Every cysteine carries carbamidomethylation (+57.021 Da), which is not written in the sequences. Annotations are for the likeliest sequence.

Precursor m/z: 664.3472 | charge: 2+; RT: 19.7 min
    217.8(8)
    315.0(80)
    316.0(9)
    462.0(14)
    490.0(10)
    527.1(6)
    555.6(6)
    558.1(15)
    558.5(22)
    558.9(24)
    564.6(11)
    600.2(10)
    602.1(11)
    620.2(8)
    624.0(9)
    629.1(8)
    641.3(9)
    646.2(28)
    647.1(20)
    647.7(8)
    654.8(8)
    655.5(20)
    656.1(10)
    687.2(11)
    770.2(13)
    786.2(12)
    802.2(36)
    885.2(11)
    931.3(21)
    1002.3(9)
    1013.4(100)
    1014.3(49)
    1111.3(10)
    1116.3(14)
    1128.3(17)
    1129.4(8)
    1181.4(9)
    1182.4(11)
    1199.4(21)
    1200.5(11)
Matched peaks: y(2) 217.8 | y(3) 315.0 | y(6) 558.1 | y(7) 687.2 | y(8) 786.2 | y(9) 885.2 | y(10) 1014.3 | y(12) 1128.3 | y(12)^2+ 564.6 | y(13) 1199.4 | y(13)^2+ 600.2 | b(7) 641.3 | b(8) 770.2 | b(11) 1013.4 | b(13) 1181.4 | y(11)-H2O^2+ 527.1 | y(12)-NH3 1111.3 | y(13)-NH3 1182.4 | y(12) isotope 1129.4 | y(13) isotope 1200.5
Leading candidate: KAGGEVVEGADPAK [99%]
PTMs: none
Chemical formula: C56H94N16O21
Mass error: +1.4 ppm
Matched intensity: 59%
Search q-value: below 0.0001
Measured neutral mass: 1326.680 Da

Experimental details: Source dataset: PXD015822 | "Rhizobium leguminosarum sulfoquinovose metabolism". The biological source of the sample is Rhizobium cf. leguminosarum. Protease used: trypsin. The peptide ions were fragmented by CID; the mass spectrometer was LTQ Orbitrap Elite. Fragments were measured at unit resolution, so match them within 0.5 m/z.